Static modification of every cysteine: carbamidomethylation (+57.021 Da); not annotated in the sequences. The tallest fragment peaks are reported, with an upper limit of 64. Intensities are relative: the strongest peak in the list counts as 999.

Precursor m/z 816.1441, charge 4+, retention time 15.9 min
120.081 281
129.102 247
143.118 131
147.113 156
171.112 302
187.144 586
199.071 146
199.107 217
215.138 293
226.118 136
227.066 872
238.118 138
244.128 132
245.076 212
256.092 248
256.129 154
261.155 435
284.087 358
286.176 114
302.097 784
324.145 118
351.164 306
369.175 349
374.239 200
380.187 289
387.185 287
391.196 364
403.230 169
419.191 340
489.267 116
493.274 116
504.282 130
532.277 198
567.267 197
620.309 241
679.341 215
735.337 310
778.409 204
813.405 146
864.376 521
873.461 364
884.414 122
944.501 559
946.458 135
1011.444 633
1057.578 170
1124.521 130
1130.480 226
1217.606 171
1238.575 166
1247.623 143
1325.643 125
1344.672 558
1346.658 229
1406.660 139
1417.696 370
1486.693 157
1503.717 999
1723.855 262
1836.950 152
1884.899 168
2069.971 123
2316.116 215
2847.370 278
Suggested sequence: EDGLPTGYLFVWHKDPPANLFEDMDLNK
Confidence: almost certain
Other candidates: none close
Calculated monoisotopic mass: 3260.5489 Da
Precursor mass error: -0.5 ppm
Matched intensity: 58%
Bonds covered: 17 of 27
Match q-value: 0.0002
Neutral mass: 3260.547 Da
Order taken from the database: E1-D2, P5-L9, F10-V11, W12-D15, P17-A18
Ions assigned:
- 1503.717: y13
- 227.066: b2-H2O
- 302.097: b3
- 1011.444: y8
- 864.376: y7
- 261.155: y2
- 284.087: b3-H2O
- 419.191: int(PTGY)
- 735.337: y6
- 171.112: int(GL)
- 120.081: imm(F)
- 2847.370: y24
- 129.102: y1-H2O
- 620.309: y5
- 199.107: int(PT)
- 679.341: int(PTGYLF)
- 2316.116: y19
- 245.076: b2
- 374.239: y3
- 532.277: int(PTGYL)
- 567.267: int(WHKD)
- 1238.575: y10
- 1486.693: y13-NH3
- 147.113: y1
- 256.129: int(PTG)
- 813.405: b14-H2O 2+
- 1406.660: y12
- 238.118: int(PTG-H2O)
- 946.458: b9
- 244.128: y2-NH3
- 143.118: int(GL-CO)
- 1124.521: y9
- 2069.971: y17
- 324.145: int(WH)
- 493.274: int(PPANL)
- 489.267: y4

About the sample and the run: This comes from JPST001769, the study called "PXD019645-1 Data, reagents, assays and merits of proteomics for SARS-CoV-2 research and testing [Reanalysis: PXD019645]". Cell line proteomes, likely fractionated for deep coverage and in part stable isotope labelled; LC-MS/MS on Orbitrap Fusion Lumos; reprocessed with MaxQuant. Digestion: trypsin. Run on Orbitrap Fusion Lumos.